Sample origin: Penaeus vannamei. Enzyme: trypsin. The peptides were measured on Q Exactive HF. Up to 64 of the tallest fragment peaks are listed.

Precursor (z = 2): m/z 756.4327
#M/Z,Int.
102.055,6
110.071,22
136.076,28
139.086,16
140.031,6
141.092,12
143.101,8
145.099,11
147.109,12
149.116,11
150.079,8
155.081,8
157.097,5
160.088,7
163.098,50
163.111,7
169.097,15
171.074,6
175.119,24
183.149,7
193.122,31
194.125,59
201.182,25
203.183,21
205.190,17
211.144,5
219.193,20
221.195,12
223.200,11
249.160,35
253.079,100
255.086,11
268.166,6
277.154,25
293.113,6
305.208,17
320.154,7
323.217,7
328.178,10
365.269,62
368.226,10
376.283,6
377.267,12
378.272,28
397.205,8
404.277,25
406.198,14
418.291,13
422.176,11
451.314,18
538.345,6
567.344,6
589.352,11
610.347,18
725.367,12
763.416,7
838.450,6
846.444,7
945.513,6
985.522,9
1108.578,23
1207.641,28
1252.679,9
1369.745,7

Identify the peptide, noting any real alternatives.
[iTRAQ8plex]-VYVQEGFPLR
Certainty: near certain, 98%

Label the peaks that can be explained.
immonium Y (136.076), b8-NH3 (1207.641), b1 (404.277), y1 (175.119), y9 (1108.578), y5 (589.352), y3-NH3 (368.226), y7 (846.444), a1 (376.283), y8 (945.513), b2 (567.344), immonium E (102.055)